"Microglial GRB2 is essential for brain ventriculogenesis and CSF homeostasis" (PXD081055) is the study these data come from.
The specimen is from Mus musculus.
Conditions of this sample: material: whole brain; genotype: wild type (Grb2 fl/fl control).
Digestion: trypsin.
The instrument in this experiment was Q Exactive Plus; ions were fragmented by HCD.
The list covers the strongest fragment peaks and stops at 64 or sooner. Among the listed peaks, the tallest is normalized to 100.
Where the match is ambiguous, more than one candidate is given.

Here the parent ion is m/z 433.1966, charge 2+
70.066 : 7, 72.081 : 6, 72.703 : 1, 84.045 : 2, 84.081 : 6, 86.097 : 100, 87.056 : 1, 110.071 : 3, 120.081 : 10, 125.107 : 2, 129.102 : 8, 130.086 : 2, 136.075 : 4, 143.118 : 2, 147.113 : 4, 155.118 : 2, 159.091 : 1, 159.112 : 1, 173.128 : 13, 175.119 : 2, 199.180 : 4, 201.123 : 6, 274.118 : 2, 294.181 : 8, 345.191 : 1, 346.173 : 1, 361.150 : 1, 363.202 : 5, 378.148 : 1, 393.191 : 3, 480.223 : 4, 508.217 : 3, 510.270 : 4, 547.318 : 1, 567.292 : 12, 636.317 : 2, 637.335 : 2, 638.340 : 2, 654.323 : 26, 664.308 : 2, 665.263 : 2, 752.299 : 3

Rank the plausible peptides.
1. LSC[+57.0215]NDTR, highly likely, 95%

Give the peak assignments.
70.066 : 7 n/a, 72.081 : 6 n/a, 72.703 : 1 n/a, 84.045 : 2 n/a, 84.081 : 6 n/a, 86.097 : 100 Imm-L/I, 87.056 : 1 Imm-N, 110.071 : 3 n/a, 120.081 : 10 n/a, 125.107 : 2 n/a, 129.102 : 8 n/a, 130.086 : 2 n/a, 136.075 : 4 n/a, 143.118 : 2 n/a, 147.113 : 4 n/a, 155.118 : 2 n/a, 159.091 : 1 n/a, 159.112 : 1 n/a, 173.128 : 13 a2, 175.119 : 2 y1, 199.180 : 4 n/a, 201.123 : 6 b2, 274.118 : 2 n/a, 294.181 : 8 n/a, 345.191 : 1 n/a, 346.173 : 1 n/a, 361.150 : 1 b3, 363.202 : 5 n/a, 378.148 : 1 n/a, 393.191 : 3 n/a, 480.223 : 4 n/a, 508.217 : 3 n/a, 510.270 : 4 n/a, 547.318 : 1 n/a, 567.292 : 12 n/a, 636.317 : 2 n/a, 637.335 : 2 n/a, 638.340 : 2 n/a, 654.323 : 26 n/a, 664.308 : 2 n/a, 665.263 : 2 y5, 752.299 : 3 y6